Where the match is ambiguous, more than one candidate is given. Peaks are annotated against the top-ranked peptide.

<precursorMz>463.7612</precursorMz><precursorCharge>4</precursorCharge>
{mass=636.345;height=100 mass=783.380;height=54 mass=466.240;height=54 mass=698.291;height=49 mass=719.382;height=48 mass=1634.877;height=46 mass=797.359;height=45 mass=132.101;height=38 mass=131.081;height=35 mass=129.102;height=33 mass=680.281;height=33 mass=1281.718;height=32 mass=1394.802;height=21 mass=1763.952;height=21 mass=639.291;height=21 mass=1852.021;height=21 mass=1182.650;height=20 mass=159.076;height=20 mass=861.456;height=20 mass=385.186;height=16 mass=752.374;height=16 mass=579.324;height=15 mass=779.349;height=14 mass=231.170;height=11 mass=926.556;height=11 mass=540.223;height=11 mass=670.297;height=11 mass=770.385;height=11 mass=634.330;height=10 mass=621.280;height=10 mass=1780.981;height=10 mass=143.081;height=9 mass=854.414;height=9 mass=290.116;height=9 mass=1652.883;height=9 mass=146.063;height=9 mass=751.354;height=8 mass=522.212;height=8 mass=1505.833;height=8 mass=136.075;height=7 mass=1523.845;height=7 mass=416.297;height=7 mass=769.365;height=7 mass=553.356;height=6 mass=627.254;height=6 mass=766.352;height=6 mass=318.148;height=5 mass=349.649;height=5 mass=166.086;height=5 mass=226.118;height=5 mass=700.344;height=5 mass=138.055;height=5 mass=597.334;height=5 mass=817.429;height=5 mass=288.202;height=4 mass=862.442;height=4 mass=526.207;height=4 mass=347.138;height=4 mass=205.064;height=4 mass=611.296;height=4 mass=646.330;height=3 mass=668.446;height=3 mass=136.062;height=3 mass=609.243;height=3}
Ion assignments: 288.202 y2, 416.297 y3, 553.356 y4, 1182.650 y8, 1281.718 y9, 1394.802 y10, 1523.845 y11, 1652.883 y12, 1780.981 y13, 1505.833 y11-H2O, 1634.877 y12-H2O, 1763.952 y13-NH3, 1852.021 prec, 136.075 Y immonium
Peptide candidates:
  AKEEIVFRYYHKLR 0.99
Precursor error: +0.1 ppm
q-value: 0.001
From protein: Junctional adhesion molecule-like (JAML, Q86YT9)
Species: Homo sapiens
Stretches of unproven order: F7-Y10, L13-R14
Probable co-eluting peptide: AAM(+15.99)GLGRSF/2 at m/z 463.23, with 143.081 b2, 166.086 y1, 290.116 b3, 347.138 b4, 466.240 y4, 579.324 y5, 636.345 y6, 783.380 y7, 854.414 y8

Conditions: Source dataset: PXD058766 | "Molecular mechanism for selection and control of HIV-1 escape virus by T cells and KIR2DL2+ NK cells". Species in the dataset: Homo sapiens and Human immunodeficiency virus 1. The sample: strain: CD4.221-C*12:02; material: B lymphoblastoid cells; treatment: HIV-1 NL4-3 infection; genotype: virus wild type; time: 3 days post infection; extract: HLA class I peptides (W6/32 immunoprecipitation); fraction: odd fraction pool. Peptides analyzed as is, no protease digest. Measured on Q Exactive HF.